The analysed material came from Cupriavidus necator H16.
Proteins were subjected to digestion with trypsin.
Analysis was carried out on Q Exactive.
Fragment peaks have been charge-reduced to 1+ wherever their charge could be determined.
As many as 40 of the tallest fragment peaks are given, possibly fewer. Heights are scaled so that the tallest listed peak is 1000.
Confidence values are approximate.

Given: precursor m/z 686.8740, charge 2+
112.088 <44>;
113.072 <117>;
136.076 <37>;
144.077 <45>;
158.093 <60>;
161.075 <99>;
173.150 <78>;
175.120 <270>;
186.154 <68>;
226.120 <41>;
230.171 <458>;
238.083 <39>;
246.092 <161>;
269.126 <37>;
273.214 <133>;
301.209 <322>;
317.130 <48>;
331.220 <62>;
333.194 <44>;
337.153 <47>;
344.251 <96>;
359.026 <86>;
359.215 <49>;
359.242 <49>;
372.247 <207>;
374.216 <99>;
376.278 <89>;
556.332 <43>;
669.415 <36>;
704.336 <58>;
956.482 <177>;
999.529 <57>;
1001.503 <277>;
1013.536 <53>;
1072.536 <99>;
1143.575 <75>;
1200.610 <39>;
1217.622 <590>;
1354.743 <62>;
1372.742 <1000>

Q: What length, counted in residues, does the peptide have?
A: 12 residues in total.

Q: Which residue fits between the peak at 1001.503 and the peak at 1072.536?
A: The match is alanine (A): gap 71.033, residue mass 71.037.

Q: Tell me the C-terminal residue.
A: R, that is, arginine.

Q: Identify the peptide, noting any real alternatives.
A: {"[TMT6plex]-AAPSLSGGEAQR": "99%"}

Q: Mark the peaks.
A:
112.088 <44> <R-NH3 immonium>;
113.072 <117> <unknown>;
136.076 <37> <unknown>;
144.077 <45> <unknown>;
158.093 <60> <y1-NH3>;
161.075 <99> <unknown>;
173.150 <78> <unknown>;
175.120 <270> <y1>;
186.154 <68> <unknown>;
226.120 <41> <unknown>;
230.171 <458> <tag ion>;
238.083 <39> <unknown>;
246.092 <161> <unknown>;
269.126 <37> <unknown>;
273.214 <133> <a1>;
301.209 <322> <b1>;
317.130 <48> <unknown>;
331.220 <62> <unknown>;
333.194 <44> <unknown>;
337.153 <47> <unknown>;
344.251 <96> <a2>;
359.026 <86> <unknown>;
359.215 <49> <unknown>;
359.242 <49> <unknown>;
372.247 <207> <b2>;
374.216 <99> <y3>;
376.278 <89> <unknown>;
556.332 <43> <b4>;
669.415 <36> <b5>;
704.336 <58> <y7>;
956.482 <177> <unknown>;
999.529 <57> <b9>;
1001.503 <277> <y10>;
1013.536 <53> <unknown>;
1072.536 <99> <y11>;
1143.575 <75> <unknown>;
1200.610 <39> <unknown>;
1217.622 <590> <unknown>;
1354.743 <62> <unknown>;
1372.742 <1000> <precursor>

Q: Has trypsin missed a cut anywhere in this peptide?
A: No site was missed.

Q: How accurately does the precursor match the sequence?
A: From the calculated m/z, 686.8727, an error of +1.8 ppm follows.

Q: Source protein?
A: UvrABC system protein A (uvrA2, Q0K0W6), residues 1436 to 1447.

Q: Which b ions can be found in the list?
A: b1, b2, b4, b5 and b9.